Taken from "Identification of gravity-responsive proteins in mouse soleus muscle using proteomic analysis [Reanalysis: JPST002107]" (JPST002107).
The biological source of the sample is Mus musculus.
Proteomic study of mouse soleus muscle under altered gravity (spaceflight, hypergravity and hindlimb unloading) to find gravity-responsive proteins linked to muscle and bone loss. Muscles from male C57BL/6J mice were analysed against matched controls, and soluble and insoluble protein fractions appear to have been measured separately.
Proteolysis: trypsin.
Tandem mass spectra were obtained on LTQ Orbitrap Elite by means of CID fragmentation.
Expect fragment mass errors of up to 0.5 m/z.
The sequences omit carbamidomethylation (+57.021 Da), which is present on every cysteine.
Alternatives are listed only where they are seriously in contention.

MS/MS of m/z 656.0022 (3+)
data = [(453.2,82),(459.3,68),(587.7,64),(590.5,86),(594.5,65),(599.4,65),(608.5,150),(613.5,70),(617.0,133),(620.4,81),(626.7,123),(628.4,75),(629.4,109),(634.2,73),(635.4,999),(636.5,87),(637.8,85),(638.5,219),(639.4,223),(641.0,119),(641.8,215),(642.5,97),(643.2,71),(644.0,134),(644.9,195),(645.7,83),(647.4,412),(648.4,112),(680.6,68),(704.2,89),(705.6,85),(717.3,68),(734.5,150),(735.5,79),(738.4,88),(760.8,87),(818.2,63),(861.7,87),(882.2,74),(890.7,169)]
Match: SVEMLKEMIK[Carbamyl]SGMNVAR
Assignment confidence: 0.80
Measured neutral mass: 1964.985 Da
What each peak is:
453.2: y8++
459.3: y4+
590.5: y5+
617.0: b10++
629.4: y6-H2O+
647.4: y6+
648.4: y6+ isotope
704.2: y12++
734.5: y7+
735.5: y7+ isotope
760.8: y13++
890.7: y15++